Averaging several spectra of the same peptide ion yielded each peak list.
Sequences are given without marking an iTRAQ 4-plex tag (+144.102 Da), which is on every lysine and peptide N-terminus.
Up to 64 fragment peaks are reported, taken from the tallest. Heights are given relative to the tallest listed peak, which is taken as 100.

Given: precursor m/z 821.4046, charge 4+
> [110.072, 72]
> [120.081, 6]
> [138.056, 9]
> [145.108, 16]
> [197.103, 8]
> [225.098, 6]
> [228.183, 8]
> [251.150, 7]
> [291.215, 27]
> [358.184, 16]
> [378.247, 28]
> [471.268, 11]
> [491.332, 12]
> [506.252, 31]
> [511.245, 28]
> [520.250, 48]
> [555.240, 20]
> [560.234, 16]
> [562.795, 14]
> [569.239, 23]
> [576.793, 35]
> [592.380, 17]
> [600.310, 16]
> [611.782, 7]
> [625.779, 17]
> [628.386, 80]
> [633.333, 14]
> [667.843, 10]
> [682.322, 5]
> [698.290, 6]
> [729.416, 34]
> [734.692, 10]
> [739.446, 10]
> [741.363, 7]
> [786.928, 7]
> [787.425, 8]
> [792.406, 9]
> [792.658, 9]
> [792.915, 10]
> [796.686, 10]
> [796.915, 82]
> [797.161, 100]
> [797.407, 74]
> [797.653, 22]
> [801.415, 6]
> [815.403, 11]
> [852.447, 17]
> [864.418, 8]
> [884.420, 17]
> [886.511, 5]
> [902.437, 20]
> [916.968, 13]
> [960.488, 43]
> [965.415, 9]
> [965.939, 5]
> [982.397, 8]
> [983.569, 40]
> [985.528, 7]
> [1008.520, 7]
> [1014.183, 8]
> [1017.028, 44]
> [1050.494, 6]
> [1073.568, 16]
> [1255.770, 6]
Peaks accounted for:
- 110.072: immonium H
- 120.081: immonium F
- 145.108: cleaved tag
- 197.103: SH-CO internal
- 225.098: SH internal
- 251.150: HL internal
- 291.215: y1
- 358.184: b3-H3PO4
- 378.247: y2
- 471.268: b4-H3PO4
- 491.332: y3
- 520.250: b9-H3PO4++
- 560.234: b9-H2O++
- 569.239: b4
- 576.793: b10-H3PO4++
- 592.380: y4
- 600.310: b5-H3PO4
- 625.779: b10++
- 628.386: y8++
- 633.333: b11-H3PO4++
- 682.322: b11++
- 698.290: b5
- 729.416: y10++
- 739.446: y5
- 741.363: b13-H3PO4++
- 786.928: y11++
- 787.425: y11++ isotope
- 796.915: precursor-H3PO4++++
- 797.161: precursor-H3PO4++++ isotope
- 797.407: precursor-H3PO4++++ 2nd isotope
- 797.653: precursor-H3PO4++++ 3rd isotope
- 815.403: b7-H3PO4
- 852.447: y12++
- 886.511: y6
- 902.437: b8-H3PO4
- 916.968: y13++
- 960.488: y14++
- 982.397: b8-H2O
- 983.569: y7
- 1008.520: y15-NH3++
- 1017.028: y15++
- 1073.568: y16++
- 1255.770: y8
Shortlist:
  SGS[Phospho]LESQSHLLSEMDSDKPFFTLSK [likely, 65%]
  S[Phospho]GSLESQSHLLSEMDSDKPFFTLSK [long shot, 30%]
The peaks do not settle the modification site.
Protein match: FERM domain-containing protein 4B (Frmd4b, Q920B0)
Protein's organism: Mus musculus

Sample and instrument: Species sampled: Mus musculus. Acquired with HCD fragmentation.